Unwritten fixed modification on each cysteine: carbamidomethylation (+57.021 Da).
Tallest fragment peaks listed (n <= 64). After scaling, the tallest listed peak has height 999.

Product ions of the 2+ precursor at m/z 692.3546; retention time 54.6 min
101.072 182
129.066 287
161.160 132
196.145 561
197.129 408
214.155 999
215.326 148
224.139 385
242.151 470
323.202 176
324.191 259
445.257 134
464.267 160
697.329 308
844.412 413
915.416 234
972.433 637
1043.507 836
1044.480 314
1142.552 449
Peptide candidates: {"QIVAGAFSYSGQR": 0.90}
Mods: none; Monoisotopic mass: 1382.6943 Da; Error: +0.3 ppm; Explained intensity: 61%; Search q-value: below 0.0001; Source protein: NADP-dependent glyceraldehyde-3-phosphate dehydrogenase (gapN, A0A0H2UQ00); Position in protein: 270-282; Protein's organism: Streptococcus pneumoniae; Measured neutral mass: 1382.695 Da
Annotation:
101.072 182 a(1)
129.066 287 internal AG
161.160 132 ?
196.145 561 ?
197.129 408 ?
214.155 999 a(2)
215.326 148 ?
224.139 385 b(2)-H2O
242.151 470 b(2)
323.202 176 b(3)-H2O
324.191 259 b(3)-NH3
445.257 134 ?
464.267 160 ?
697.329 308 y(6)
844.412 413 ?
915.416 234 y(8)
972.433 637 ?
1043.507 836 y(10)
1044.480 314 ?
1142.552 449 y(11)

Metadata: The sample was sourced from Streptococcus pneumoniae TIGR4. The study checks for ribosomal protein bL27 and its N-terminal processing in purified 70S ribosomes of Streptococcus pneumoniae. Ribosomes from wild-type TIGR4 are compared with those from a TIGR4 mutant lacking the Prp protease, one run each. The sample: strain: TIGR4; material: purified 70S ribosome; extract: in-gel trypsin digest, three gel slices. The peptides come from proteins digested with trypsin. Spectra from Q Exactive HF.